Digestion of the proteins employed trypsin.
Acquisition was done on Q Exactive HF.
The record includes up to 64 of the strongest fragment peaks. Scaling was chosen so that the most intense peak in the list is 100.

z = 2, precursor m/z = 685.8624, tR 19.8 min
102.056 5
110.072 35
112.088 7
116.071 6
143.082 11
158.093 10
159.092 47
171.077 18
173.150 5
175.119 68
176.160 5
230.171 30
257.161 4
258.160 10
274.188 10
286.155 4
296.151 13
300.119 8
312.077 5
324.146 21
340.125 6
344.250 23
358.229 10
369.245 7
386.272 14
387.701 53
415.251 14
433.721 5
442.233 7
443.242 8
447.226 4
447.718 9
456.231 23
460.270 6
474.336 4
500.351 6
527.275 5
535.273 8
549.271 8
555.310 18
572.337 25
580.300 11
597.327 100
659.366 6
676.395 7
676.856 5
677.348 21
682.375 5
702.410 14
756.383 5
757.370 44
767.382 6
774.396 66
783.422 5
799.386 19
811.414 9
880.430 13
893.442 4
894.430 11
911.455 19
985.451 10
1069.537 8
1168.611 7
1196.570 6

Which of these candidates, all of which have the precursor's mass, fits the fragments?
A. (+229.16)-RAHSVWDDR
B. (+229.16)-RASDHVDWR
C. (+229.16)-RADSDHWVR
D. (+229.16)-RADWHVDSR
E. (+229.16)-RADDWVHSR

The answer is C.

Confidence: 99%
Fragment matches:
* 175.119 = y1
* 274.188 = y2
* 460.270 = y3
* 597.327 = y4
* 799.386 = y6
* 985.451 = y8
* 386.272 = b1
* 572.337 = b3
* 659.366 = b4
* 774.396 = b5
* 387.701 = b5 2+
* 911.455 = b6
* 456.231 = b6 2+
* 549.271 = b7 2+
* 158.093 = y1-NH3
* 257.161 = y2-NH3
* 443.242 = y3-NH3
* 580.300 = y4-NH3
* 555.310 = b3-NH3
* 756.383 = b5-H2O
* 757.370 = b5-NH3
* 893.442 = b6-H2O
* 894.430 = b6-NH3
* 447.226 = b6-H2O 2+
* 447.718 = b6-NH3 2+
* 676.856 = prec-H2O 2+
* 677.348 = prec-NH3 2+
* 258.160 = WV-CO internal
* 286.155 = WV internal
* 296.151 = HW-CO internal
* 324.146 = HW internal
* 340.125 = SDH internal
* 110.072 = immonium H
* 112.088 = immonium R-NH3
* 159.092 = immonium W
* 230.171 = tag ion